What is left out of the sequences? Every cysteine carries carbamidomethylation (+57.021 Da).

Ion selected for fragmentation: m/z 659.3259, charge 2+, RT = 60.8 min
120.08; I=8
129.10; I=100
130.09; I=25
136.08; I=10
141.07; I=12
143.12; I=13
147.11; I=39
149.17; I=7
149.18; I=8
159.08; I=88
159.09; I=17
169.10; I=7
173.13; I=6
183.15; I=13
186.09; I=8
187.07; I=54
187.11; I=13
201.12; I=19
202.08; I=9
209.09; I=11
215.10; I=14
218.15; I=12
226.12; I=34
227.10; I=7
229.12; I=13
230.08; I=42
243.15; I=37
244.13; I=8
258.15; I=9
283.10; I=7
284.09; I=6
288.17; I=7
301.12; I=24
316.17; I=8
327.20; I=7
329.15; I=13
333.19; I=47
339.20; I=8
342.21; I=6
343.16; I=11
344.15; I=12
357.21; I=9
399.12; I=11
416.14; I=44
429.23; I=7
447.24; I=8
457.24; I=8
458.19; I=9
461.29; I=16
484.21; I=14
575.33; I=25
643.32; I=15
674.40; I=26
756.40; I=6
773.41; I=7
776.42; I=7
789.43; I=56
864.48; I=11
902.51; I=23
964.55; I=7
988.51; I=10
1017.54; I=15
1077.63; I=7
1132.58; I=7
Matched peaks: y_1-H2O (129.10), y_1-NH3 (130.09), y_1 (147.11), a_2 (159.08), imm(W) (159.09), internal AN (186.09), b_2 (187.07), internal DV-CO (187.11), internal DI-CO (201.12), internal ND-CO (202.08), internal DV (215.10), internal DI (229.12), internal ND (230.08), internal NK (243.15), b_3-H2O (283.10), b_3-NH3 (284.09), b_3 (301.12), y_2-NH3 (316.17), internal DVN (329.15), y_2 (333.19), internal VNK (342.21), internal NDI (343.16), internal DID (344.15), b_4-NH3 (399.12), b_4 (416.14), internal NKW (429.23), internal DVNK (457.24), internal NDID (458.19), y_3 (461.29), y_4 (575.33), y_5 (674.40), y_6 (789.43), y_7 (902.51), y_8 (1017.54)
Possible sequences:
* DANDIDVNKWK (prob. 99%)
Modifications: none | Molecular formula: C57H88N16O20 | Theoretical neutral mass: 1316.6361 Da | Share of listed intensity explained: 74% | Bonds covered: 9 of 10 | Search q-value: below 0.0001 | Observed mass: 1316.637 Da

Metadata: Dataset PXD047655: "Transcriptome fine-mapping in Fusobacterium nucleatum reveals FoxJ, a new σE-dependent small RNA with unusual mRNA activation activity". This one is from Fusobacterium nucleatum subsp. nucleatum ATCC 23726. The sample: strain: ATCC 23726; material: cells; genome: NZ_CP028109.1. Protease for the digest: trypsin. Acquired on Orbitrap Fusion with HCD.